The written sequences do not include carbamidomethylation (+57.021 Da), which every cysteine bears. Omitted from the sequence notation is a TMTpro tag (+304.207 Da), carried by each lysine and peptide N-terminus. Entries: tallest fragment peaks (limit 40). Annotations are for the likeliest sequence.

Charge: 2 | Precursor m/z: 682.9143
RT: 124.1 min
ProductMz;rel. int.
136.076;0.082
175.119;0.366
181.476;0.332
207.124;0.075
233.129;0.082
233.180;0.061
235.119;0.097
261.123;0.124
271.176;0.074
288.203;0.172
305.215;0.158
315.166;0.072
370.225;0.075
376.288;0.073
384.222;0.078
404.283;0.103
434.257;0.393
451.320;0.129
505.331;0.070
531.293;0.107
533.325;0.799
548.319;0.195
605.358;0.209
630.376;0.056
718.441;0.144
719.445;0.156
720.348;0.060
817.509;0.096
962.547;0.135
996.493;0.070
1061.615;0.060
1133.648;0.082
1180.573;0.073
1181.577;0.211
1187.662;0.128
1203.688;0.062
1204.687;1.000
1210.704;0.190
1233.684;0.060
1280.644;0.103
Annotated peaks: {"y1 +R": 175.12, "y2 +L": 288.20, "y4 +PY": 548.32, "b1 +V": 404.28, "b3 +SN": 605.36, "b4 +L": 718.44, "b5 +V": 817.51, "y2-NH3": 271.18, "y4-NH3": 531.29, "a1": 376.29, "internal SNL": 315.17, "immonium Y": 136.08, "whole tag": 305.22}
Best match: VSNLVPYLR, very strong
Chemical formula: C57[13C]7H106N14[15N]2O16
Calculated mass: 1363.8148 Da
Share of listed intensity explained: 28%
Backbone bonds with an ion: 6 of 8
Protein's organism: Mus musculus

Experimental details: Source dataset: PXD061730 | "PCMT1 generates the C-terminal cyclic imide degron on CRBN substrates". Organisms in this study: Homo sapiens and Mus musculus. Recorded for this sample: run type: fraction series; material: hippocampus; tmt channels: wild type and Crbn knockout mice (4 each); fraction: 10. Protease for the digest: trypsin. Acquisition: HCD on Orbitrap Eclipse.